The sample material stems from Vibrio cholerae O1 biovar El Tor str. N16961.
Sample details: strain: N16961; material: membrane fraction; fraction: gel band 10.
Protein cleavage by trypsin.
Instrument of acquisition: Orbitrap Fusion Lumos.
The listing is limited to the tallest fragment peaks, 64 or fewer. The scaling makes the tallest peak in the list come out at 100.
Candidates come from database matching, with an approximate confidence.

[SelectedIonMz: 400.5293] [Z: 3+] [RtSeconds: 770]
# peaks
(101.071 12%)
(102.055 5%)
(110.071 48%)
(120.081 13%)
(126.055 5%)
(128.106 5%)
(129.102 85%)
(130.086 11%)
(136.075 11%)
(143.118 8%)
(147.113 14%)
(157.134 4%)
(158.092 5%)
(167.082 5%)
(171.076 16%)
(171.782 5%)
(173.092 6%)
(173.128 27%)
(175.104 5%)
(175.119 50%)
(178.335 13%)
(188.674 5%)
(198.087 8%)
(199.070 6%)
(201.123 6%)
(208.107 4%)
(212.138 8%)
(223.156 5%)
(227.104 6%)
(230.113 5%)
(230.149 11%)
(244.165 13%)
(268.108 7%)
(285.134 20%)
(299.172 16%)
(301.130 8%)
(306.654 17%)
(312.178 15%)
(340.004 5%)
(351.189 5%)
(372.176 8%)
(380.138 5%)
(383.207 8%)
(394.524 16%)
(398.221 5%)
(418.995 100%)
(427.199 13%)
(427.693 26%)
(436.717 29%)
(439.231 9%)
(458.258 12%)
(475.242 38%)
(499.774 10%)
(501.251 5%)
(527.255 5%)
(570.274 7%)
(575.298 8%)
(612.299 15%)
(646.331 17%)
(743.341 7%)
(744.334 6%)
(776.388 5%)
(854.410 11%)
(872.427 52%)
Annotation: y1 (175.12), y2 (312.18), y3 (475.24), y4 (612.30), y4^2 (306.65), y5 (743.34), y5^2 (372.18), y1-NH3 (158.09), y6-NH3^2 (427.69), y8-H2O^2 (527.26), b2-H2O (198.09), b2-NH3 (199.07), b4-H2O (439.23), b5-H2O (570.27), a1 (101.07), parent-H2O^3 (394.52), imm. H (110.07), imm. Y (136.08)
Top hit: QSLQMHYHR 99%
Theoretical neutral mass: 1198.5666 Da
Bonds covered: 5 of 8
From protein: Putative mannose-1-phosphate guanylyltransferase (rfbA, Q07024)
Residues: 389-397
Species: Vibrio cholerae
Neutral mass: 1198.566 Da
Order not shown by the fragments: Q1-Q4